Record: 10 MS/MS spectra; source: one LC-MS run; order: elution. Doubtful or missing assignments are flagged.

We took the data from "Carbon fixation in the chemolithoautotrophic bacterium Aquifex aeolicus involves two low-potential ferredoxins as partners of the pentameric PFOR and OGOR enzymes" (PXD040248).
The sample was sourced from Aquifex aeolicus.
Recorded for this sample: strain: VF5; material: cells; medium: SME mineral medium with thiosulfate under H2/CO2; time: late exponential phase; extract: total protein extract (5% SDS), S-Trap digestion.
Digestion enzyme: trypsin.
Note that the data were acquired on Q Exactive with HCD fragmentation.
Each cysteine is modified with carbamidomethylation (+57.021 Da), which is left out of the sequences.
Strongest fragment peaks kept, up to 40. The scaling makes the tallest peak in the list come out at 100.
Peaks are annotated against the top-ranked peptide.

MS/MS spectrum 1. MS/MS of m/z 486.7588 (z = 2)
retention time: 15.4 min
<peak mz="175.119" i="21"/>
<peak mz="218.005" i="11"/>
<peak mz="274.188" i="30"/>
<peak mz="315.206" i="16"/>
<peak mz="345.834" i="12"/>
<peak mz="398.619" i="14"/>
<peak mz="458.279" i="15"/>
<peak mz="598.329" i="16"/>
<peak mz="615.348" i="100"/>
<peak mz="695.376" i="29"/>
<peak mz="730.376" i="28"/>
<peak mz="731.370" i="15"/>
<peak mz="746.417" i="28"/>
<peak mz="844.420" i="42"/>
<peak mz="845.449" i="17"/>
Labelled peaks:
ion	m/z
y5+	615.348
y7+	844.420
y6+	730.376
y1+	175.119
y5-NH3+	598.329
Candidate: KNDPTLER, fairly confident, 95%

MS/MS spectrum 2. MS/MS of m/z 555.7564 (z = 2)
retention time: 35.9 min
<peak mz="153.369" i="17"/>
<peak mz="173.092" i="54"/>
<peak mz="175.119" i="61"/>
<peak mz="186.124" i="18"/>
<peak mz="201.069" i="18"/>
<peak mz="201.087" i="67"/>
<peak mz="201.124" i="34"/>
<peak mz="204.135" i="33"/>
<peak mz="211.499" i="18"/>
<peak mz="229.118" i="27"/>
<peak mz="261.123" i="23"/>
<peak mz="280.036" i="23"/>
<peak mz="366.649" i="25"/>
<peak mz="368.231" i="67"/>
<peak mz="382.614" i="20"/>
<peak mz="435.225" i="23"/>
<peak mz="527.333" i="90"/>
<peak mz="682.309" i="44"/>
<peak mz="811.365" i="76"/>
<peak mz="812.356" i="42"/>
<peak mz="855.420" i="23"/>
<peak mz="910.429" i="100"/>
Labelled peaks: none
Candidate: unassigned

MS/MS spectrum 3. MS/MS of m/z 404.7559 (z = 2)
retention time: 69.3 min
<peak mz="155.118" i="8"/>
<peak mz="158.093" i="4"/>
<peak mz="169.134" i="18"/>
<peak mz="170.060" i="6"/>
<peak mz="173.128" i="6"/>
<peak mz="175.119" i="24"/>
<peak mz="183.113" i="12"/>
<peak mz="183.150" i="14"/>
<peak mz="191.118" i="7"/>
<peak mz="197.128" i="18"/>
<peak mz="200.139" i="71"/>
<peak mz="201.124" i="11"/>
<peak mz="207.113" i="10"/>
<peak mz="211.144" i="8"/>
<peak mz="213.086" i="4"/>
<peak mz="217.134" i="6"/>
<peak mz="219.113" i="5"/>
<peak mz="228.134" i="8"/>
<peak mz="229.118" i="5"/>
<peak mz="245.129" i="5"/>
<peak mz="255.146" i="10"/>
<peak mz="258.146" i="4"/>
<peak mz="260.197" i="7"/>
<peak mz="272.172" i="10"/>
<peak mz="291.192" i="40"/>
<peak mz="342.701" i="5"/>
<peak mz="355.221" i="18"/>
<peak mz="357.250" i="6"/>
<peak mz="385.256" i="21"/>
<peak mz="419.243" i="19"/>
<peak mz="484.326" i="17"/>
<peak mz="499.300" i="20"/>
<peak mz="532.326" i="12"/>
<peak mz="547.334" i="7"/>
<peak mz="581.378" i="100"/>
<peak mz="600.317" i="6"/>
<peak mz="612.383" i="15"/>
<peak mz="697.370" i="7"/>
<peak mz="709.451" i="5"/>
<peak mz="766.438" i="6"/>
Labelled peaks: none
Candidate: no peptide assigned

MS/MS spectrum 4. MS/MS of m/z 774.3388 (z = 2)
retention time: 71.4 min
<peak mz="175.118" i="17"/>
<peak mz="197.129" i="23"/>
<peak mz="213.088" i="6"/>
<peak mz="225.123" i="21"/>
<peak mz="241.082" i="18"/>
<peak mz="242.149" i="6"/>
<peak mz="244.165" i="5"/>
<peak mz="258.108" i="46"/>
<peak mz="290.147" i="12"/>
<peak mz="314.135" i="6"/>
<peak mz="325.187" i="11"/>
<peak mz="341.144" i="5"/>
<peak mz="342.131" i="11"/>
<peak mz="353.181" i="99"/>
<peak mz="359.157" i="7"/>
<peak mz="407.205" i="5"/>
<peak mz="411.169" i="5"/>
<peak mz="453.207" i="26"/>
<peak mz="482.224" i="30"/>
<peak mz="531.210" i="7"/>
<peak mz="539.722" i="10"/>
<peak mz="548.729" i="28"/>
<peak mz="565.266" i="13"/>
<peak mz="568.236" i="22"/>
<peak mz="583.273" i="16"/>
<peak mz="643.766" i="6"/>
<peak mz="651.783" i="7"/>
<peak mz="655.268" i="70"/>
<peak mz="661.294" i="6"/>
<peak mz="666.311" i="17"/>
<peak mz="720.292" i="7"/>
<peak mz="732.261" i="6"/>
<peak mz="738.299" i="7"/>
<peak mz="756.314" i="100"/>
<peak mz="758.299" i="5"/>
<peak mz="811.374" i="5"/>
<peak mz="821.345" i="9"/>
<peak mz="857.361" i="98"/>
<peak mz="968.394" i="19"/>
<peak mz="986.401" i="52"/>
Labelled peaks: none
Candidate: no peptide assigned

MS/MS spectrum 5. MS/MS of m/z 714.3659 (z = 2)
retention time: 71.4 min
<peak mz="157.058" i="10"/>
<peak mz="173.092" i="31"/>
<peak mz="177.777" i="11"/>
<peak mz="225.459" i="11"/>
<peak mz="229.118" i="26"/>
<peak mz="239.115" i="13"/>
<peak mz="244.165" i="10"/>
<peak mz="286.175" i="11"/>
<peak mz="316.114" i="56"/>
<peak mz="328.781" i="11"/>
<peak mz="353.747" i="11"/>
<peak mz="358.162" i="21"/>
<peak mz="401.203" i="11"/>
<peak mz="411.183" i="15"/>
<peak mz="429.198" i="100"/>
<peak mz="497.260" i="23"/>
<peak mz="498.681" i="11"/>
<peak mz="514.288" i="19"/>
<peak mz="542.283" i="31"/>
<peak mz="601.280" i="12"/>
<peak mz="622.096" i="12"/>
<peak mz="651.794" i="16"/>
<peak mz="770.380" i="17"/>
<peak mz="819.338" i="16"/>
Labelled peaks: none
Candidate: no confident match

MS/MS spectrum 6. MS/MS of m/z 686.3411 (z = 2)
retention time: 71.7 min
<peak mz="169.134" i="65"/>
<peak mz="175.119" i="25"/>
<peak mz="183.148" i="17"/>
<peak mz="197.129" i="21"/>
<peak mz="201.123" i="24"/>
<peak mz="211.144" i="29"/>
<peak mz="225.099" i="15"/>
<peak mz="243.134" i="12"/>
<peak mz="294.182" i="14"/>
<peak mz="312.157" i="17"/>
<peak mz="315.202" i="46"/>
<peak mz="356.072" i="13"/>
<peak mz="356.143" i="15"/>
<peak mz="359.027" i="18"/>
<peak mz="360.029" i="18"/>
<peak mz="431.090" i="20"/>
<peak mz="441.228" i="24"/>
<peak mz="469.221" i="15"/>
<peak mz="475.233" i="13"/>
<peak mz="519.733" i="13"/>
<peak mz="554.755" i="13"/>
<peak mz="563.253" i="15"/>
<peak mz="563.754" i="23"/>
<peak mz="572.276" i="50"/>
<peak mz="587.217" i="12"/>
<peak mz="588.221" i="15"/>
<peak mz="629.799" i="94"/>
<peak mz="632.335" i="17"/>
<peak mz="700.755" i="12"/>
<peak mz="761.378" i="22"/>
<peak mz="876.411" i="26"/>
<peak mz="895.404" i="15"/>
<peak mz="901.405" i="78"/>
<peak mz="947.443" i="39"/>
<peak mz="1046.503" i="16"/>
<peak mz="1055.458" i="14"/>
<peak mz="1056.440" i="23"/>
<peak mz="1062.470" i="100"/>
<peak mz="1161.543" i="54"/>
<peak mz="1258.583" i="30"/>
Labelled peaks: none
Candidate: not identified

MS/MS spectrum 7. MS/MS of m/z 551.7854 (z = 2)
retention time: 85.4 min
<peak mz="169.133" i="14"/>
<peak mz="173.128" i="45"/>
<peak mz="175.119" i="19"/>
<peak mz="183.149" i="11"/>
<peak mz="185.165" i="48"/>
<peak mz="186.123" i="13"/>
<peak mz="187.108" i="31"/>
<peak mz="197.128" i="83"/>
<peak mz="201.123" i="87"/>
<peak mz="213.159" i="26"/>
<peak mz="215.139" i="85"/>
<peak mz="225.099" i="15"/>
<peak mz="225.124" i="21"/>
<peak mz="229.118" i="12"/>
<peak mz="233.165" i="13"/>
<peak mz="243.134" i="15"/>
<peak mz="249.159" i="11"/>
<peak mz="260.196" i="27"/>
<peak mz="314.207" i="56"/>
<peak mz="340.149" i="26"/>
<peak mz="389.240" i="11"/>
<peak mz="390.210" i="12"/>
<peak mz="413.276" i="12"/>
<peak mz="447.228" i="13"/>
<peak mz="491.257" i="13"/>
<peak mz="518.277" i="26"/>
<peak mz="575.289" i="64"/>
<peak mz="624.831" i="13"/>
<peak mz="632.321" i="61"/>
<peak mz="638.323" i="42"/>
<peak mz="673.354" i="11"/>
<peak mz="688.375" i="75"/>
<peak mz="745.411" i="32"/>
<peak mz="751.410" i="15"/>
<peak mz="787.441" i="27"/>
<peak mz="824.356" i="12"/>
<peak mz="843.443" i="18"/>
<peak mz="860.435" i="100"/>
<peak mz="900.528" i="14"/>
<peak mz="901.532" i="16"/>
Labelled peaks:
ion	m/z
y7+	860.435
a2+	215.139
y5+	632.321
y6+	745.411
y2+	260.196
b3-H2O+	340.149
y4+	518.277
b2-H2O+	225.124
b2+	243.134
y3+	389.240
Candidate: EIDLNEELK, confident, 98%
Probable co-eluting peptide: SILVLGAGGASR/2 at m/z 550.82, with y1+ 175.119, b2+ 201.123, b3+ 314.207, y4+ 390.210, b4+ 413.276, y5+ 447.228, y7+ 575.289, y8+ 688.375, y9+ 787.441, y10+ 900.528

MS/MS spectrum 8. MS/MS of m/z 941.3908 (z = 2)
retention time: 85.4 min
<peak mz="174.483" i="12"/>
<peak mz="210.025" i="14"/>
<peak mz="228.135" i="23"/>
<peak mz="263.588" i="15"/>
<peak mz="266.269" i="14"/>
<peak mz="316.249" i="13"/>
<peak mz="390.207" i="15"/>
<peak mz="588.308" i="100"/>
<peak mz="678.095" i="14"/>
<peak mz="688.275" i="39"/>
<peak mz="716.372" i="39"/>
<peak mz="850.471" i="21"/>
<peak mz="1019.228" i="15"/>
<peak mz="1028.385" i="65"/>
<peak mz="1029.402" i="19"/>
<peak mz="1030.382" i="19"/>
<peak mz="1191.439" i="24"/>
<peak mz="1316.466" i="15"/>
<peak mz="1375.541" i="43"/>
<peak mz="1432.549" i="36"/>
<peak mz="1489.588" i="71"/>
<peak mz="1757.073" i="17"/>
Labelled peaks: none
Candidate: no confident match

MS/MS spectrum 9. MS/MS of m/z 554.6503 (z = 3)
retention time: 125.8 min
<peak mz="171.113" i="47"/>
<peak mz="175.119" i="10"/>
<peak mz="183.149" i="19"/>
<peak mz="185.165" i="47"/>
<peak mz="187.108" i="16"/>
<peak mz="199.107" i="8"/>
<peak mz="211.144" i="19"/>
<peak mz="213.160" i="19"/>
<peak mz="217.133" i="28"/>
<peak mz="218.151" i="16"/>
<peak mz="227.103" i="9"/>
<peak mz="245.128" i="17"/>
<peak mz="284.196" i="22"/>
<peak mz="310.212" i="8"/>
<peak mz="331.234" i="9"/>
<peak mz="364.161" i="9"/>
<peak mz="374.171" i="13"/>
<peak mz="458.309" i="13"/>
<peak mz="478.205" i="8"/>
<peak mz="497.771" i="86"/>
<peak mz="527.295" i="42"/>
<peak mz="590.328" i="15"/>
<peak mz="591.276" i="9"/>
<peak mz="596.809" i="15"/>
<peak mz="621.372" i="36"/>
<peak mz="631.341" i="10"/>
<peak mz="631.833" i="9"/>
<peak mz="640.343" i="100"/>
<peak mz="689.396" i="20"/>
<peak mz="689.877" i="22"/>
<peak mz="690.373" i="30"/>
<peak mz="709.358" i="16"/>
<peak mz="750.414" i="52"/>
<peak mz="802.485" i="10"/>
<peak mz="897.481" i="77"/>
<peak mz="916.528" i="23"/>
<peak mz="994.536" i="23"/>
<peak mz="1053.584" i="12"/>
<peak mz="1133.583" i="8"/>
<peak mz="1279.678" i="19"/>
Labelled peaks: none
Candidate: none found

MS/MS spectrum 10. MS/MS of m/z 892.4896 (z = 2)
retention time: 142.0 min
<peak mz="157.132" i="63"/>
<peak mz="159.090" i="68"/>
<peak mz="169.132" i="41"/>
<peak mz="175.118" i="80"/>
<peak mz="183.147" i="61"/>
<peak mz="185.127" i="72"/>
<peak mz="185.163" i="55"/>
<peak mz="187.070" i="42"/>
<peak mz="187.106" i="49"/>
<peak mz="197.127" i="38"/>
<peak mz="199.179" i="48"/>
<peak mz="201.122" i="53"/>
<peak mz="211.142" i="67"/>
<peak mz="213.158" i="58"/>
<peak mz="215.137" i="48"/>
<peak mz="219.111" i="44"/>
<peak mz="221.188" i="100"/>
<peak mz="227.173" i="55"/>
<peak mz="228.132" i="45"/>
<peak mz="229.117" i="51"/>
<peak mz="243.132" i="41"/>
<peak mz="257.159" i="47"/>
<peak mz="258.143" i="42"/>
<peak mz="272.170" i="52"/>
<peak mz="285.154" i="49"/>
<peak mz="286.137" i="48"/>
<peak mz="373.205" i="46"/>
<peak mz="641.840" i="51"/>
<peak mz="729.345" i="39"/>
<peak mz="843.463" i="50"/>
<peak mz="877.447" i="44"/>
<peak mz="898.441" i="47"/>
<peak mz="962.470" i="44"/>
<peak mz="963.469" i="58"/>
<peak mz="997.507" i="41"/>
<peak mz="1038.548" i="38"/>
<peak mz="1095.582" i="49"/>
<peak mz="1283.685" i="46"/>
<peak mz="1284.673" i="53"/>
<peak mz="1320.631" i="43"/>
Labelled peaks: none
Candidate: no confident match